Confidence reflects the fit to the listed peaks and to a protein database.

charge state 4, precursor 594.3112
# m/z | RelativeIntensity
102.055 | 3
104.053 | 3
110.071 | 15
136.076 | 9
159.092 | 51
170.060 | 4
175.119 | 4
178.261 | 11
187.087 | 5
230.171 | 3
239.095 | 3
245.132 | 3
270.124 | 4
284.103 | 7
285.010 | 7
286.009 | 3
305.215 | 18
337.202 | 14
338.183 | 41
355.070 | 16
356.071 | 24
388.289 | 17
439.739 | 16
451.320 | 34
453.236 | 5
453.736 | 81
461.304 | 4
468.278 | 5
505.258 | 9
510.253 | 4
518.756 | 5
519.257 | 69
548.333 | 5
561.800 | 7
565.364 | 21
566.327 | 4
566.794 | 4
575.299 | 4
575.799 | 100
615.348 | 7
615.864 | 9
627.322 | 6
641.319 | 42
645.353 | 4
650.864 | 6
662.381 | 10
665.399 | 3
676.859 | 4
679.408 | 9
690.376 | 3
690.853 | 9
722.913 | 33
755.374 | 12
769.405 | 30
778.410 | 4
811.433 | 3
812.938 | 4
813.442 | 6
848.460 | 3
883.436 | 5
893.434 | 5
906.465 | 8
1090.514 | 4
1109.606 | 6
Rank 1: [TMTpro]-TFTDHMLMVEWNNK[TMTpro]
Estimated probability: 99%
Modifications: a TMTpro tag on the N-terminus and a TMTpro tag on K14 | Matched intensity: 61% | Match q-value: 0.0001 | Neutral mass: 2373.216 Da
Explained peaks: 575.80 [b7 2+], 453.74 [b5 2+], 519.26 [b6 2+], 159.09 [immonium W], 641.32 [b8 2+], 451.32 [y1], 769.41 [b4], 565.36 [y2], 305.22 [cleaved tag], 110.07 [immonium H], 755.37 [b10 2+], 662.38 [y3-NH3], 690.85 [b9 2+], 679.41 [y3], 906.47 [b5], 548.33 [y2-NH3], 566.79 [b7-H2O 2+], 510.25 [b6-H2O 2+], 848.46 [y4-NH3], 245.13 [internal ML], 102.06 [immonium E], 104.05 [immonium M]

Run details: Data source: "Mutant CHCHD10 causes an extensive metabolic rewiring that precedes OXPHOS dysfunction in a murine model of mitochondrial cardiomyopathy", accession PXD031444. The biological source of the sample is Mus musculus. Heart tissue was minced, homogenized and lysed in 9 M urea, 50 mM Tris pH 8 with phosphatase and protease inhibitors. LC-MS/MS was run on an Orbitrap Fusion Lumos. Sample conditions: material: heart. Digestion of the proteins employed trypsin. Acquired on Orbitrap Fusion Lumos with HCD.